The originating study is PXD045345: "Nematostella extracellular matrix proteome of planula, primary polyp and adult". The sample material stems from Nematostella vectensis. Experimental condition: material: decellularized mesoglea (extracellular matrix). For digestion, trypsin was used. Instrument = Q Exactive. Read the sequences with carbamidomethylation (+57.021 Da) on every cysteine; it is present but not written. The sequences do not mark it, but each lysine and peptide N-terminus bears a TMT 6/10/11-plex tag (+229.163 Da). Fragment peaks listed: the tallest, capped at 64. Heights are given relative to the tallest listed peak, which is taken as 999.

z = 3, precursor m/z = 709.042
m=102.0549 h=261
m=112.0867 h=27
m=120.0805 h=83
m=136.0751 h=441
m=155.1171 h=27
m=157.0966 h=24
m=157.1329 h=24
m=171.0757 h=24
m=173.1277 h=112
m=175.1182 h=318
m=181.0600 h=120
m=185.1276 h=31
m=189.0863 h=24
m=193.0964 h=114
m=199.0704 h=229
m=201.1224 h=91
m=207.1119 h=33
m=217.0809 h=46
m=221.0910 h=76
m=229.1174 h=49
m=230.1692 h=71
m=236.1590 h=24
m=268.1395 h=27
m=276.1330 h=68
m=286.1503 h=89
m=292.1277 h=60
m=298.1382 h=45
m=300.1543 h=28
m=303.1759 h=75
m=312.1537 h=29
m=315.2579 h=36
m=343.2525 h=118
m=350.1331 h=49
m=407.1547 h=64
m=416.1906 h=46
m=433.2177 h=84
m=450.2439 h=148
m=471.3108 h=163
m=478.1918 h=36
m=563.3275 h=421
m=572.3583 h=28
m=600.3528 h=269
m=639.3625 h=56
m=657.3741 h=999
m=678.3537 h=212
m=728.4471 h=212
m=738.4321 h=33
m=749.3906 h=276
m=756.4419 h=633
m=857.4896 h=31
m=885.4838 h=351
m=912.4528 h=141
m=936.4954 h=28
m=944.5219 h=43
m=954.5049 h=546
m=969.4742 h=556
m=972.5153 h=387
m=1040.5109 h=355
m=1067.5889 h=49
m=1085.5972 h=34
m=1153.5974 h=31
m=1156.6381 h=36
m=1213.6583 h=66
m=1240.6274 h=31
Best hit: IQEGVESLAGYADIFQR
Probability: 0.99
Modified residues: only the fixed ones
Cleavages seen: 16 of 16
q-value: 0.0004
Protein match: Propionyl-CoA carboxylase beta chain, mitochondrial (NEMVEDRAFT_v1g188859, A7SED5)
Order not shown by the fragments: none
Annotation: b(4) at 657.3741, b(5) at 756.4419, y(8) at 969.4742, b(7)-H2O at 954.5049, imm Y at 136.0751, y(4) at 563.3275, b(7) at 972.5153, y(9) at 1040.5109, b(6) at 885.4838, y(1) at 175.1182, y(6) at 749.3906, b(3) at 600.3528, imm E at 102.0549, int ES-H2O at 199.0704, y(5) at 678.3537, a(5) at 728.4471, b(2) at 471.3108, y(3) at 450.2439, y(7) at 912.4528, b(1) at 343.2525, int GY-CO at 193.0964, int SL-CO at 173.1277, int SL at 201.1224, y(2)-NH3 at 286.1503, y(3)-NH3 at 433.2177, imm F at 120.0805, int GY at 221.0910, y(2) at 303.1759, cleaved tag at 230.1692, int FQ at 276.1330, b(10) at 1213.6583, int GYAD at 407.1547, int AGY at 292.1277, b(4)-H2O at 639.3625, int YAD at 350.1331, int VE at 229.1174, b(8)-H2O at 1067.5889, int ES at 217.0809, a(7) at 944.5219, b(9) at 1156.6381, a(1) at 315.2579, b(8) at 1085.5972, b(5)-H2O at 738.4321, y(10) at 1153.5974, y(11) at 1240.6274, a(6) at 857.4896, int LA at 185.1276, int ADI at 300.1543, a(3) at 572.3583, imm R-NH3 at 112.0867, int GV at 157.0966, int ES-CO at 189.0863, int LA-CO at 157.1329